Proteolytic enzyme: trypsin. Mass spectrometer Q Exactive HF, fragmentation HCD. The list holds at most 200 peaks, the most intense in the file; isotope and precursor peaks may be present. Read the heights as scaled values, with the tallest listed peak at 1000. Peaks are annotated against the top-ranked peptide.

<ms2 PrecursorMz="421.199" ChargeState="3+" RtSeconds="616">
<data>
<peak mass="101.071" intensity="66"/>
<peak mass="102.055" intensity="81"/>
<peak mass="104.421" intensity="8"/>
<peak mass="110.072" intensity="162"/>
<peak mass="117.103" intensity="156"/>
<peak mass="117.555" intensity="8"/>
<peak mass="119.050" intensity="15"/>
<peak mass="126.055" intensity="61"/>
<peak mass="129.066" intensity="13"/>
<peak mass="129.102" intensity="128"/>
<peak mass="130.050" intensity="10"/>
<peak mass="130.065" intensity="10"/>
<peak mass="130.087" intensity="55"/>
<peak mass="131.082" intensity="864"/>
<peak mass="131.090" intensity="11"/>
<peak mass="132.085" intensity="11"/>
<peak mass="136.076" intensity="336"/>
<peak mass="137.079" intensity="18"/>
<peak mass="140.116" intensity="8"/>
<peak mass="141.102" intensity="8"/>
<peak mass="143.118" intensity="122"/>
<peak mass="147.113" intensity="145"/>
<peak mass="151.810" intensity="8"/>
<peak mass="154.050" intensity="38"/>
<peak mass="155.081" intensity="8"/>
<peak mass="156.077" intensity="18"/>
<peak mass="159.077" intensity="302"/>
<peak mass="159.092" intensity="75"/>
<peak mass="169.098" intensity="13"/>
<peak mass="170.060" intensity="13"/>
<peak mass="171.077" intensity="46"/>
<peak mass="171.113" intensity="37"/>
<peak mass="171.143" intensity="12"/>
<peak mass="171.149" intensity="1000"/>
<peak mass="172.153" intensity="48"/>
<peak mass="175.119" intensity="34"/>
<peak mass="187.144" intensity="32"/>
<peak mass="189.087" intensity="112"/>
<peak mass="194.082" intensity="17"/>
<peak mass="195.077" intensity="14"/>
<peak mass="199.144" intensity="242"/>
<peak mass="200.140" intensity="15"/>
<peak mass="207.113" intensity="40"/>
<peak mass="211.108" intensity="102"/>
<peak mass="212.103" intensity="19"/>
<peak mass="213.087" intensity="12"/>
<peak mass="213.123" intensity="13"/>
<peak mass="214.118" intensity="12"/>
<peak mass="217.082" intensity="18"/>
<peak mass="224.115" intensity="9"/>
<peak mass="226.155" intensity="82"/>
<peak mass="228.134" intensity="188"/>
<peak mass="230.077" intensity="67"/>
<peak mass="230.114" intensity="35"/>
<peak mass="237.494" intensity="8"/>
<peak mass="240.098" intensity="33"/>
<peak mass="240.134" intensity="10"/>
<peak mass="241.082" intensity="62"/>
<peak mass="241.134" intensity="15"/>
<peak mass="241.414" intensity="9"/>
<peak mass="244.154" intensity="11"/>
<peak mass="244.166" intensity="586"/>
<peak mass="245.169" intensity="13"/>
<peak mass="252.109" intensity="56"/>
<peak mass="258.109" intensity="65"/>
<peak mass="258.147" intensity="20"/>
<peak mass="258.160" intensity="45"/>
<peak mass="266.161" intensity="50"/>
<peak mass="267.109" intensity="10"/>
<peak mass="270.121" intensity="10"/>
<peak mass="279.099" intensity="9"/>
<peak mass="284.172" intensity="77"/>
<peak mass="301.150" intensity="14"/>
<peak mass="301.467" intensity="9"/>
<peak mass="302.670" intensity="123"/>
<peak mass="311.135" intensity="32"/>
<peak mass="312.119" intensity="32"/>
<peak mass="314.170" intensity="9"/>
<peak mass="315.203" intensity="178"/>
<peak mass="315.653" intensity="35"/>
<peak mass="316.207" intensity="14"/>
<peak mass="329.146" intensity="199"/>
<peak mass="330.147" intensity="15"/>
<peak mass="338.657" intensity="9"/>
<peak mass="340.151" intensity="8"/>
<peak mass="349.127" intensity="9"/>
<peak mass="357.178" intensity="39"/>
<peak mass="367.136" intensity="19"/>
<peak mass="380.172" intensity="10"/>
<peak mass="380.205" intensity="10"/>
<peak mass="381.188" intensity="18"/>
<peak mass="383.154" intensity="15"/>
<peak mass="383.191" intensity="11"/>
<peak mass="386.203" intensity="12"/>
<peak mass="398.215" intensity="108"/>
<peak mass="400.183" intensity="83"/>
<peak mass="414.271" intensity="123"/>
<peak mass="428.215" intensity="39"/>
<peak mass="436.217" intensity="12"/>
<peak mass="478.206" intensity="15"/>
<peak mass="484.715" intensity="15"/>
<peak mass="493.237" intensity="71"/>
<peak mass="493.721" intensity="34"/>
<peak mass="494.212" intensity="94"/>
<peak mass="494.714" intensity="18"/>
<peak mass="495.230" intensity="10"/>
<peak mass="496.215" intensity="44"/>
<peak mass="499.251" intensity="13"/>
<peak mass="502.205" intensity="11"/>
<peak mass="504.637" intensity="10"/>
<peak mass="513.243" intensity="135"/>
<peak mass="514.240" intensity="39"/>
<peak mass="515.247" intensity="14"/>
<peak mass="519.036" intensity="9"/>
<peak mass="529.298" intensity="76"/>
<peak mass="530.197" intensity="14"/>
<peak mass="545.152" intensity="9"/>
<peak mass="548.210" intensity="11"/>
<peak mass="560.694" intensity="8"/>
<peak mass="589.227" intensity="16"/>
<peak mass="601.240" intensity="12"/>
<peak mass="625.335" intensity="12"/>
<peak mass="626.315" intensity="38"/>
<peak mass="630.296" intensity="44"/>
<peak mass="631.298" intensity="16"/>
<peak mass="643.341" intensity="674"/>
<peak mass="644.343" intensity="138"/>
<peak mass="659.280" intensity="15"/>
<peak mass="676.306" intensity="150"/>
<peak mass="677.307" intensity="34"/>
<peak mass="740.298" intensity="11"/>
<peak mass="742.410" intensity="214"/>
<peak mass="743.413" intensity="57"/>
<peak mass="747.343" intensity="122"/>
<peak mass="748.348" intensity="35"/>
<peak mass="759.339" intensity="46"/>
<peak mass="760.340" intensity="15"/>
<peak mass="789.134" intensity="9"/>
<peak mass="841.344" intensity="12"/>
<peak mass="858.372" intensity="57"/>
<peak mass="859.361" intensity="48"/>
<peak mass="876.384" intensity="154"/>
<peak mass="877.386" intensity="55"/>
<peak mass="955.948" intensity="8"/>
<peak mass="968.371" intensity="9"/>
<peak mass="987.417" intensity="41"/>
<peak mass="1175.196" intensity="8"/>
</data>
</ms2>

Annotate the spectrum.
101.07 immonium Q | 102.06 immonium E | 110.07 immonium H | 129.10 y1-H2O | 130.09 y1-NH3 | 131.08 a2 | 131.09 y1-NH3 isotope | 132.09 a2 isotope | 136.08 immonium Y | 137.08 immonium Y isotope | 147.11 y1 | 159.08 b2 | 240.13 b3-H2O | 258.15 b3 | 266.16 y2-H2O | 284.17 y2 | 311.14 internal QEA-H2O | 329.15 internal QEA | 330.15 internal QEA isotope | 338.66 y5(2+) | 357.18 internal VQE | 367.14 internal DNH | 380.21 y3-H2O | 381.19 y3-NH3 | 386.20 b4 | 398.22 y3 | 428.22 internal AVQE | 493.72 y8-H2O(2+) | 494.21 y8-NH3(2+) | 494.71 y8-NH3(2+) isotope | 495.23 y4-H2O | 496.22 y4-NH3 | 513.24 y4 | 530.20 internal YDNH | 631.30 precursor(2+) | 659.28 y5-NH3 | 676.31 y5 | 677.31 y5 isotope | 747.34 y6 | 748.35 y6 isotope | 858.37 y7-H2O | 859.36 y7-NH3 | 876.38 y7 | 877.39 y7 isotope | 987.42 y8-NH3

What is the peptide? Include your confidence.
SAVQEAYDNHK
Probability correct: 0.99

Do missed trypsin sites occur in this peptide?
Zero missed sites.

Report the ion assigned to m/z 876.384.
m/z 876.384 is y7: the last 7 residues (EAYDNHK), charge 1+.

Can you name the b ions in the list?
b2, b3 and b4.